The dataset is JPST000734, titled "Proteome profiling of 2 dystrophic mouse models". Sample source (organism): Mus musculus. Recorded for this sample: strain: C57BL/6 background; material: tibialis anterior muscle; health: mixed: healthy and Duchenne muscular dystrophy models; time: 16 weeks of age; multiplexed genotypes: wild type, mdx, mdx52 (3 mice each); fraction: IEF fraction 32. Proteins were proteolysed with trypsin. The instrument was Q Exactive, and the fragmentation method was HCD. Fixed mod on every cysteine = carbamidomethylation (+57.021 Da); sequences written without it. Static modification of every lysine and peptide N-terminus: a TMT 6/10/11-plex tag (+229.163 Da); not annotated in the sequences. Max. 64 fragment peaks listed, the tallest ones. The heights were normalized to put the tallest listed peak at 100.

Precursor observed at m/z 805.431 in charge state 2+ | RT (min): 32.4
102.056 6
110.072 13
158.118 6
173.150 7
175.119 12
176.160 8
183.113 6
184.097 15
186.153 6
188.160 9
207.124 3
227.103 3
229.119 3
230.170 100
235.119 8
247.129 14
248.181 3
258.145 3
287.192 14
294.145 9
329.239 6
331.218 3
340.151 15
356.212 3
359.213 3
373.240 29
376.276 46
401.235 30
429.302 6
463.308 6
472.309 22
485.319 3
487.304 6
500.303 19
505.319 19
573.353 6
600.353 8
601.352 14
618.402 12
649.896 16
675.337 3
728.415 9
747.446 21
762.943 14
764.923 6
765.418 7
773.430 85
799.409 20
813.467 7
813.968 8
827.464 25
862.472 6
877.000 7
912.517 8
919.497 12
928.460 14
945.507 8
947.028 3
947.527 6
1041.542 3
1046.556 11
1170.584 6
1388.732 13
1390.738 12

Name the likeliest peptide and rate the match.
GNVTM(ox)DEIEK - 99%

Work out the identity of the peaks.
intact tag (230.170), precursor-CH4SO++ (773.430), y(1) (376.276), b(2) (401.235), a(2) (373.240), a(3) (472.309), y(4) (747.446), y(2) (505.319), b(3) (500.303), b(7)-CH4SO (928.460), b(1) (287.192), b(4) (601.352), y(3) (618.402), y(7)-CH4SO (1046.556), y(6)-CH4SO (945.507), b(9)-CH4SO (1170.584), imm E (102.056), a(4) (573.353), y(2)-H2O (487.304), y(5) (862.472), b(8)-CH4SO (1041.542)

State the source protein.
Phosphatidylcholine translocator ABCB4 (Abcb4, P21440), residues 492 to 501.

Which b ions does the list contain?
b1, b2, b3 and b4.

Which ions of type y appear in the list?
y1, y2, y3, y4 and y5.